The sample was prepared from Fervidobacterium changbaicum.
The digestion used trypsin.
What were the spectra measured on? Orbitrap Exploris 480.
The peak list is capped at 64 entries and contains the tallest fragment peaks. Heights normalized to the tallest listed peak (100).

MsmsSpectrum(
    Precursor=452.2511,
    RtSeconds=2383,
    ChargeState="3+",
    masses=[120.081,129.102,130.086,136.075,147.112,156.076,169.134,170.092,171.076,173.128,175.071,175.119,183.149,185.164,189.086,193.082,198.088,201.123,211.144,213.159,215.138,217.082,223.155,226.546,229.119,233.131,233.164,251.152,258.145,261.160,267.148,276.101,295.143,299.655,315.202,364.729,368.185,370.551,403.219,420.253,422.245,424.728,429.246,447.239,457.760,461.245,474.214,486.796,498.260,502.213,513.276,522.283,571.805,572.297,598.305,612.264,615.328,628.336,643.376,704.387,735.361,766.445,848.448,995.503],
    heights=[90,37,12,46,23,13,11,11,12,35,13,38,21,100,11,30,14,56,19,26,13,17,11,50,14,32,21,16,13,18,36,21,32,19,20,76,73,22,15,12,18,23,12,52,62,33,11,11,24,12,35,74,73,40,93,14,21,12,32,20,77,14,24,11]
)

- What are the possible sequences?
    VLFFIHHNATR (very high)

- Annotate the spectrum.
  y1 at 175.119, y4 at 461.245, y5 at 598.305, y5++ at 299.655, y6 at 735.361, y6++ at 368.185, y7 at 848.448, y7++ at 424.728, y8 at 995.503, y8++ at 498.260, y10++ at 628.336, b2 at 213.159, a2 at 185.164, imm. F at 120.081

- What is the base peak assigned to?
  The ion observed at m/z 185.164 is a2. It represents the first 2 residues (VL), charge 1+, minus CO.

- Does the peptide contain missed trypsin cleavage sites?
  No site was missed.

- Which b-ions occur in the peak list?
  b2.

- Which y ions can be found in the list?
  y1, y4, y5, y6, y7, y8 and y10.